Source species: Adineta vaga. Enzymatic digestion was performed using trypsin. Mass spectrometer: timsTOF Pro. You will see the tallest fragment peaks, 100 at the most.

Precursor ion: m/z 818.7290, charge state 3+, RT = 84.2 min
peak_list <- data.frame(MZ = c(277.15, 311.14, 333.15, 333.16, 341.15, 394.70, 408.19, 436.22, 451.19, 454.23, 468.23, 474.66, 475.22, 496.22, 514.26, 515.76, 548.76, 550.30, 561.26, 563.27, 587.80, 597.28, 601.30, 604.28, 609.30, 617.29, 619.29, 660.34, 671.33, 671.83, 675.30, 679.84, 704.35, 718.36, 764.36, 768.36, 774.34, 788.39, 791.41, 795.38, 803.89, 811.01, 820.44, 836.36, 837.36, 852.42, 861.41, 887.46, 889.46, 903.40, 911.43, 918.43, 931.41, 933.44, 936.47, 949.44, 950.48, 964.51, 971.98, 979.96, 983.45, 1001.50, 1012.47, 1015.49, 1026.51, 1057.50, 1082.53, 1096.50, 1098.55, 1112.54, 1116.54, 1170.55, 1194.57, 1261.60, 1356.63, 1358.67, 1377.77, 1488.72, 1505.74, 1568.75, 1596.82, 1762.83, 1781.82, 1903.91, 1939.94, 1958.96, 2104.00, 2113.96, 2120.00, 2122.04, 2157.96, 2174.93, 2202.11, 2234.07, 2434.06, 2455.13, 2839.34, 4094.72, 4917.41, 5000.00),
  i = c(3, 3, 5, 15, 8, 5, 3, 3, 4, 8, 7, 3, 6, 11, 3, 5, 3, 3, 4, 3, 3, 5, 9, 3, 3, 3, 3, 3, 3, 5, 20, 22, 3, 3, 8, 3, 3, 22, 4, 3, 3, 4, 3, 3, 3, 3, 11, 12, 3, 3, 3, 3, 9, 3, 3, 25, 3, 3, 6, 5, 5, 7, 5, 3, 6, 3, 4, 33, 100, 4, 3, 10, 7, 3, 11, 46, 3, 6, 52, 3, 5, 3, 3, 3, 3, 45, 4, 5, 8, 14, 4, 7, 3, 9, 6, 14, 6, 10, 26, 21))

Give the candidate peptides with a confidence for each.
GQFYPNELFPYPNVLNEEQR 99%

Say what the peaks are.
561.26: y_4, 675.30: y_5, 788.39: y_6, 394.70: y_6++, 887.46: y_7, 1001.50: y_8, 1098.55: y_9, 1261.60: y_10, 1358.67: y_11, 679.84: y_11++, 1505.74: y_12, 1958.96: y_16, 2122.04: y_17, 333.16: b_3, 496.22: b_4, 836.36: b_7, 949.44: b_8, 1096.50: b_9, 1356.63: b_11, 671.33: y_11-NH3++, 1488.72: y_12-NH3, 2104.00: y_17-H2O, 1762.83: b_15-NH3, 468.23: a_4, 311.14: internal-FY, 341.15: internal-PNE, 408.19: internal-FYP, 454.23: internal-PNEL, 601.30: internal-PNELF

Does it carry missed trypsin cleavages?
No site was missed.

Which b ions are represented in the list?
b3, b4, b7, b8, b9 and b11.

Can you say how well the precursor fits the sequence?
m/z calculated: 818.7290. Resulting error: 0.0 ppm.